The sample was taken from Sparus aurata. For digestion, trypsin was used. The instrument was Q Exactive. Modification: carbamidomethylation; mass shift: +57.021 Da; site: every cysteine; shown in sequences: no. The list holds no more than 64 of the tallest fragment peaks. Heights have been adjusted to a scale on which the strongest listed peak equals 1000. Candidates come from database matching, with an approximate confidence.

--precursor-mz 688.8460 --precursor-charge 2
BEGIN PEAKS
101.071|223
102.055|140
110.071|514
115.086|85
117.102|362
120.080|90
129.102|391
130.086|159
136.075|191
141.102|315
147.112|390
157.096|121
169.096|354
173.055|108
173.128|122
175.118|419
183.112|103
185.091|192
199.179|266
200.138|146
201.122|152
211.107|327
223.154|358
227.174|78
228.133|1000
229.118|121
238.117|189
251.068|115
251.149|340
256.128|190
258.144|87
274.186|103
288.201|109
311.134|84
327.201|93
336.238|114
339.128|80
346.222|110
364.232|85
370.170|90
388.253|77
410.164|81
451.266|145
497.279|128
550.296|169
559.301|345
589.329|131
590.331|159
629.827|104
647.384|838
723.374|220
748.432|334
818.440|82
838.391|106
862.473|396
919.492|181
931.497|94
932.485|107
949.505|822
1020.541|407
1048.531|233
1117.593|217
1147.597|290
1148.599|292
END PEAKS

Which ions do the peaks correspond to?
175.118 [y1] | 288.201 [y2] | 451.266 [y3] | 647.384 [y5] | 748.432 [y6] | 862.473 [y7] | 949.505 [y8] | 1020.541 [y9] | 1117.593 [y10] | 559.301 [y10²⁺] | 173.055 [b2] | 931.497 [y8-H2O] | 932.485 [y8-NH3] | 550.296 [y10-H2O²⁺] | 339.128 [b4-H2O] | 410.164 [b5-H2O] | 238.117 [int. SPA-H2O] | 256.128 [int. SPA] | 370.170 [int. PASN] | 136.075 [immonium Y]

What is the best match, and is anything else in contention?
- GDSPASNTPVYIR (confident)

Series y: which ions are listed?
y1, y2, y3, y5, y6, y7, y8, y9 and y10.

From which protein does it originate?
Fibronectin (FN1, A0A671XN03), residues 1597 to 1609.

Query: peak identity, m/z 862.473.
m/z 862.473 = y7; the last 7 residues (NTPVYIR), charge 1+.